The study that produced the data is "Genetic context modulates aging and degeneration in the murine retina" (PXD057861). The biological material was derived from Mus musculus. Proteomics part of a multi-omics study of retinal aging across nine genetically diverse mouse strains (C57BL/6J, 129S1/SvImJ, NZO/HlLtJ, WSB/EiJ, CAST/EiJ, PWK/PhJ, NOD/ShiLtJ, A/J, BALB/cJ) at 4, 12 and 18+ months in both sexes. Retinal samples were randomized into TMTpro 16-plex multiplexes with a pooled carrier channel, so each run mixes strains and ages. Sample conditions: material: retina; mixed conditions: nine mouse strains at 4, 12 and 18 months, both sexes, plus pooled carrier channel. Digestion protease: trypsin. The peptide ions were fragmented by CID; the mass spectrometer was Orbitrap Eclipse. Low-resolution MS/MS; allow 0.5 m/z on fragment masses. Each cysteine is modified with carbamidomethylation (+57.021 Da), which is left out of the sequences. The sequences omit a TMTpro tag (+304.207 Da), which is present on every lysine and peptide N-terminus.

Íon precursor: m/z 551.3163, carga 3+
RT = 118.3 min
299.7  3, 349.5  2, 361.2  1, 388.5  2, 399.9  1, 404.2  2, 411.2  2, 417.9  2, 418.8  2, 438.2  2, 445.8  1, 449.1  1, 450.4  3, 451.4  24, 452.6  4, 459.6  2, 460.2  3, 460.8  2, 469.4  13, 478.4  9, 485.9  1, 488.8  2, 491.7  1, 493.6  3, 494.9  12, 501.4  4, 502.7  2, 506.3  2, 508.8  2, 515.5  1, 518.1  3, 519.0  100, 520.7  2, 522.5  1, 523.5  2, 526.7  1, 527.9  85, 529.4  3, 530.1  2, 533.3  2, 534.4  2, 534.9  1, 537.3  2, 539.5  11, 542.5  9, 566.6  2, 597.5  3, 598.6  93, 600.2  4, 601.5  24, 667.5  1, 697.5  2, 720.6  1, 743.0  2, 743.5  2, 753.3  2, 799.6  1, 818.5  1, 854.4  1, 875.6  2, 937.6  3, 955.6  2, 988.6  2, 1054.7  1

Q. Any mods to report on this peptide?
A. No modification to report.

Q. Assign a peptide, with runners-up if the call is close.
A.
1) DFWTTVFK [0.98]

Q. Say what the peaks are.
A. 349.5 -> y_3^2; 450.4 -> y_5^2; 451.4 -> y_1; 452.6 -> y_1 M+1; 469.4 -> b_5-H2O^2; 478.4 -> b_5^2; 519.0 -> b_6-H2O^2; 527.9 -> b_6^2; 539.5 -> a_2; 598.6 -> y_2; 601.5 -> b_7^2; 697.5 -> y_3; 937.6 -> b_5-H2O; 955.6 -> b_5

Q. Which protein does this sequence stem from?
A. Trafficking protein particle complex subunit 6B (Trappc6b, Q9D289), residues 71 to 78.

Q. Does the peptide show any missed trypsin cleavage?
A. Missed cleavages: none.